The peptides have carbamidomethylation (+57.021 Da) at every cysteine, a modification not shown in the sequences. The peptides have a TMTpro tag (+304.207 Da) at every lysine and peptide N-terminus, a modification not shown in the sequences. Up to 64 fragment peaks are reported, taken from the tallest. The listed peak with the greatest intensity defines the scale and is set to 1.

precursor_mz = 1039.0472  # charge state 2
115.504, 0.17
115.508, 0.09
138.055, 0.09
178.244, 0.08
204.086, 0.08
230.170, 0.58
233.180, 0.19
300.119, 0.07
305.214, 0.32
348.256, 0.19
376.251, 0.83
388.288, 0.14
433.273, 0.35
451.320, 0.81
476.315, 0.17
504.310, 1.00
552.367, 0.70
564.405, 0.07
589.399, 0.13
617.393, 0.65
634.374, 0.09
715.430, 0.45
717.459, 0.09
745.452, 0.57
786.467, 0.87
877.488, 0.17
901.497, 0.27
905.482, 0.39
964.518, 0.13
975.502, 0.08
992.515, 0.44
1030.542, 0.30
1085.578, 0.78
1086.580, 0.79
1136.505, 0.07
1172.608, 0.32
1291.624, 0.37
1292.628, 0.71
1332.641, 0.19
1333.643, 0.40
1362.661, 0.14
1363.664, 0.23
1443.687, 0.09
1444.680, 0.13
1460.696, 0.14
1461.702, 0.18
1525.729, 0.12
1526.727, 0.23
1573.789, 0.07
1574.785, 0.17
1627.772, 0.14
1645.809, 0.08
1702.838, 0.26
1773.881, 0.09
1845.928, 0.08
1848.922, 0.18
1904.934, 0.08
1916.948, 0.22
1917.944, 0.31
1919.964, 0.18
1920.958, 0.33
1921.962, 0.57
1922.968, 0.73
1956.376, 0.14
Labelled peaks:
504.310 b3
786.467 y4
376.251 b1
451.320 y1
1086.580 y7 M+1
1085.578 y7
552.367 y2
617.393 b4
745.452 b5
715.430 y3
992.515 b7
905.482 b6
1291.624 b10
433.273 b2
1172.608 y8
305.214 cleaved tag
1030.542 parent-17^2
901.497 y5
1363.664 b11 M+1
348.256 a1
1332.641 y9
1461.702 y10 M+1
877.488 a6
476.315 a3
1362.661 b11
1460.696 y10
589.399 a4
964.518 a7
1525.729 b12
717.459 a5
300.119 internal PSD
1573.789 y11
Hits:
#1 AGALQCSPSDAYTK 99%
Modifications: only the fixed ones
Chemical formula: C77[13C]14H147N19[15N]4O29S
Precursor mass error: -0.4 ppm
Explained intensity: 64%
Measured neutral mass: 2076.080 Da

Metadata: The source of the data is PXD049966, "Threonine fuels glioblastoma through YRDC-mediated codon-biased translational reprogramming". Sample species: Homo sapiens. The sample: strain: GSC456; material: glioblastoma stem cells; health: glioblastoma; fraction: 04. The proteins underwent trypsin digestion. Measured on Orbitrap Fusion Lumos (HCD).